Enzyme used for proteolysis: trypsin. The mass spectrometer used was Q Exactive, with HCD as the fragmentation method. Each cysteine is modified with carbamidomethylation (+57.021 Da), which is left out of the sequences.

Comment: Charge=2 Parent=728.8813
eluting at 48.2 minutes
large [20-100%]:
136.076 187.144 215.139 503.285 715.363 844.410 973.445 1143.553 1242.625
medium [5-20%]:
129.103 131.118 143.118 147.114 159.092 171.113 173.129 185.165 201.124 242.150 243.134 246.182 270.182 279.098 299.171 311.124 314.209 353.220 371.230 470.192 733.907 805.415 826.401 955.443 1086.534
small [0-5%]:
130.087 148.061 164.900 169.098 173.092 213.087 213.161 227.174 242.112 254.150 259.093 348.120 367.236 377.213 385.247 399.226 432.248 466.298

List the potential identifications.
TIVGLEEPDAGEVK
Match probability: 99%

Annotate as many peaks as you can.
129.103 is y1-18; 130.087 is y1-17; 143.118 is GL-28 internal; 147.114 is y1; 171.113 is GL internal; 185.165 is IV-28 internal; 187.144 is a2; 213.087 is PD internal; 213.161 is IV internal; 215.139 is b2; 243.134 is LE internal; 246.182 is y2; 259.093 is EE internal; 270.182 is IVG internal; 314.209 is b3; 353.220 is b4-18; 371.230 is b4; 399.226 is VGLE internal; 432.248 is y4; 466.298 is b5-18; 470.192 is PDAGE internal; 503.285 is y5; 715.363 is y7; 826.401 is y8-18; 844.410 is y8; 955.443 is y9-18; 973.445 is y9; 1086.534 is y10; 1143.553 is y11; 1242.625 is y12